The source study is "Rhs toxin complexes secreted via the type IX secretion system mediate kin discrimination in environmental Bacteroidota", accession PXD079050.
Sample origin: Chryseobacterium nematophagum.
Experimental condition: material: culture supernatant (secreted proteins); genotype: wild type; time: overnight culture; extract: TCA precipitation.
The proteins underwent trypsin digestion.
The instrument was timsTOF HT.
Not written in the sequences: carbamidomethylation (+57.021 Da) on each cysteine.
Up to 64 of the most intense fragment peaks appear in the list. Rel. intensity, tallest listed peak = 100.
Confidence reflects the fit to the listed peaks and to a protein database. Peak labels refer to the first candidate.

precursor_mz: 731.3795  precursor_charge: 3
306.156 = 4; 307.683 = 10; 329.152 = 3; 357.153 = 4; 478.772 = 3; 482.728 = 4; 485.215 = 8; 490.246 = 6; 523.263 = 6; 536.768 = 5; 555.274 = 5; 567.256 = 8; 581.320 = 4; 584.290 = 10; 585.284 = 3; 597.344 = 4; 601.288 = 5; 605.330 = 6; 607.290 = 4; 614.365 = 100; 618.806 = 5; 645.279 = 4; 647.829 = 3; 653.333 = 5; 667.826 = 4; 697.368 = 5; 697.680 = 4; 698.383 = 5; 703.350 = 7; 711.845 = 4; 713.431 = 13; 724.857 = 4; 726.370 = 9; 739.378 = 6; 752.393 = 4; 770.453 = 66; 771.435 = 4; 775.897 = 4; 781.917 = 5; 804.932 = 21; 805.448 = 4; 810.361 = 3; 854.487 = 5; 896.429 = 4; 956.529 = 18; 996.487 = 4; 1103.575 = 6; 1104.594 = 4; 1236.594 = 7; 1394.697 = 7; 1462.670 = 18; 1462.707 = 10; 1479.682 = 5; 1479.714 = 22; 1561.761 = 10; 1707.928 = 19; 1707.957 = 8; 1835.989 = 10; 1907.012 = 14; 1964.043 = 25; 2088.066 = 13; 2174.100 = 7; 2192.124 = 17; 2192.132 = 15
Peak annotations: 614.365 y5, 307.683 y5(2+), 713.431 y6 +V, 770.453 y7 +G, 956.529 y8 +W, 478.772 y8(2+), 804.932 y13(2+), 1707.928 y14 +V, 1835.989 y15 +Q, 1907.012 y16 +A, 1964.043 y17 +G, 357.153 b4, 485.215 b5 +Q, 1236.594 b11, 618.806 b11(2+), 711.845 b12(2+) +W, 1479.714 b13 +G, 597.344 y5-NH3, 567.256 b6-NH3, 1462.670 b13-NH3, 1561.761 b14-NH3, 2192.132 prec, 490.246 int VFWG
Peptide candidates:
* NNGAQVN[Deamidated]KYVFWGVPITQR [0.60]
Measured neutral mass: 2191.117 Da